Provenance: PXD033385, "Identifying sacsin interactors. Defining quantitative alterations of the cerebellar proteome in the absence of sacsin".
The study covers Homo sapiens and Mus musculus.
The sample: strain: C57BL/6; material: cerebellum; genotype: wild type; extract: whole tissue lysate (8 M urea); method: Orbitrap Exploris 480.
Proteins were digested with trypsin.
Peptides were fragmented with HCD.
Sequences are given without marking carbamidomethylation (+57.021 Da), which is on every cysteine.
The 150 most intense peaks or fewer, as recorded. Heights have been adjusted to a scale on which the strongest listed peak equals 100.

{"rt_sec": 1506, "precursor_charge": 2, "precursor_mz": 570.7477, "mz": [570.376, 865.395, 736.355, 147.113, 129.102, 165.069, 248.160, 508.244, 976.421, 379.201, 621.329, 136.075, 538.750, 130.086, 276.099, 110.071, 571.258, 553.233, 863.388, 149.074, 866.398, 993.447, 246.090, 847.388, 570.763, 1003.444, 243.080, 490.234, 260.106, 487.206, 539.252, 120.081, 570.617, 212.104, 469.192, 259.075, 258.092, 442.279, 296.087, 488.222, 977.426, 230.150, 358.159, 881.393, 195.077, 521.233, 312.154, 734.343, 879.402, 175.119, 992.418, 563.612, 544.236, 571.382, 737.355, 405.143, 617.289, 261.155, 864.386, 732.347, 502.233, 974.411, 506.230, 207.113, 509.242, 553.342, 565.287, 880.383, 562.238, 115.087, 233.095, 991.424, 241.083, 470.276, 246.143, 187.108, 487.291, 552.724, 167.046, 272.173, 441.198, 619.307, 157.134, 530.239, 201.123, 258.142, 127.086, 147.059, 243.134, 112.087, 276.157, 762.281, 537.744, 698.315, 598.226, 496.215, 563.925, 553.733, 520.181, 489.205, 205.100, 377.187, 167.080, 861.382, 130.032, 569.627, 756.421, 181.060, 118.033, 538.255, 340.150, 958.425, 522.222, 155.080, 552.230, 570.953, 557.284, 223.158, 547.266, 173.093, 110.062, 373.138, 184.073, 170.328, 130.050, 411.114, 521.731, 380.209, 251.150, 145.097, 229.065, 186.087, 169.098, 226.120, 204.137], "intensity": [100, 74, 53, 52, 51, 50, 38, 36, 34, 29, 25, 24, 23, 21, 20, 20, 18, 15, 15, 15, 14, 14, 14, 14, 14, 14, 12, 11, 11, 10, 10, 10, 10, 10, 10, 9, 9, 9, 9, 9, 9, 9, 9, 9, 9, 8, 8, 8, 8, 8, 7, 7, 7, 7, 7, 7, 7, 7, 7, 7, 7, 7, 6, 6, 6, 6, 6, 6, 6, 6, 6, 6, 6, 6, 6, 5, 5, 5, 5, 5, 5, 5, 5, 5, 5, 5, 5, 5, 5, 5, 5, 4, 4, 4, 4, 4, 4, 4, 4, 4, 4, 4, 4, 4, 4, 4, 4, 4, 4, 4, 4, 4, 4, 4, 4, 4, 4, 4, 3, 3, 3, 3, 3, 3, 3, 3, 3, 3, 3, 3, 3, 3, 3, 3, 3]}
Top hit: M(+15.99)QEDIEMTK
Assignment confidence: 99%
Modified residues: oxidation on M1
Bond coverage: 8 of 8
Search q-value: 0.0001
Annotation: 129.102 -> y1-H2O, 130.086 -> y1-NH3, 147.113 -> y1, 205.100 -> internal MT-CO, 212.104 -> b2-CH4SO, 230.150 -> y2-H2O, 233.095 -> internal MT, 243.134 -> internal IE, 248.160 -> y2, 258.092 -> b2-H2O, 259.075 -> b2-NH3, 276.099 -> b2, 340.150 -> internal EDI-H2O, 358.159 -> internal EDI, 379.201 -> y3, 380.209 -> y3 M+1, 405.143 -> b3, 487.206 -> internal EDIE, 488.222 -> y8-H2O 2+, 490.234 -> y4-H2O, 508.244 -> y4, 509.242 -> y4 M+1, 538.750 -> prec-CH4SO 2+, 539.252 -> prec-CH4SO 2+ M+1, 562.238 -> prec-NH3 2+, 621.329 -> y5, 736.355 -> y6, 737.355 -> y6 M+1, 847.388 -> y7-H2O, 865.395 -> y7, 866.398 -> y7 M+1, 976.421 -> y8-NH3, 977.426 -> y8-NH3 M+1, 993.447 -> y8